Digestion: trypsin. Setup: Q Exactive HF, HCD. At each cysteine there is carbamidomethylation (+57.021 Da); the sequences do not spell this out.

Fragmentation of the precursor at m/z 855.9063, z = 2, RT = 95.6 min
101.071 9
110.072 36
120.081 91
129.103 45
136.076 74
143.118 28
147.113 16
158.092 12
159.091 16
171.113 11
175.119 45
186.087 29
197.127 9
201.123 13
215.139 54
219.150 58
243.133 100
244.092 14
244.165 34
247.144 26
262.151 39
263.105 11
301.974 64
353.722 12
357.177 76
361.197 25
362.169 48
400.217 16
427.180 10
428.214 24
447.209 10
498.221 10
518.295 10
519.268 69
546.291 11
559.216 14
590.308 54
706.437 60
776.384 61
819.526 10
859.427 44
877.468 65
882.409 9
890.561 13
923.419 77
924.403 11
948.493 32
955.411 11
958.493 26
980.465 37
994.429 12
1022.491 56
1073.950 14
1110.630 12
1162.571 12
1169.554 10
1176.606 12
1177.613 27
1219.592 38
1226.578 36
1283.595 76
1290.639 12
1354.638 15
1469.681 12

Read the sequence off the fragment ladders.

Precursor m/z 855.9063 at 2+ works out to 1709.798 Da neutral mass.

y series, read from the C-terminus, starting from water plus a proton (19.018):
y1 175.119: +156.101 = R
y2 361.197: +186.078 = W
y4 519.268: +158.071 = possibly A + S, or G + T (order not shown)
y5 590.308: +71.040 = A
y6 776.384: +186.076 = W
y7 923.419: +147.035 = M(+15.99)
y8 1022.491: +99.072 = V
y9 1169.554: +147.063 = F
y10 1226.578: +57.024 = G
y11 1283.595: +57.017 = G
y12 1354.638: +71.043 = A
MH+ minus the last y ion: 356.17 = a gap of unknown composition

b ladder from the N-terminus, baseline proton = 1.007:
b2 243.133: +242.126 = possibly E + L/I, or K + N (order not shown)
b3 357.177: +114.044 = N
b4 428.214: +71.037 = A

So far the sequence reads <242.126>NAGGFVM(+15.99)WA<158.071>WR, with masses in place of the unread parts.

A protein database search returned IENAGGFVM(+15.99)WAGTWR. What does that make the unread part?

Gap 242.126 -> IE (242.127)
Gap 158.071 -> GT (158.069)
Its calculated mass is 1709.798 Da, and the precursor gives 1709.798.

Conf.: 0.99
Fragment matches: b2 = 243.133; immonium F = 120.081; y7 = 923.419; b3 = 357.177; y11 = 1283.595; y4 = 519.268; y6 = 776.384; FV-28 internal = 219.150; y8 = 1022.491; a2 = 215.139; y5 = 590.308; y1 = 175.119; y7-64 = 859.427; y10 = 1226.578; NA internal = 186.087; FV internal = 247.144; y8-64 = 958.493; y2 = 361.197; b4 = 428.214; a4 = 400.217; immonium W = 159.091; y12 = 1354.638; EN internal = 244.092; y12-64 = 1290.639; y1-17 = 158.092; y9 = 1169.554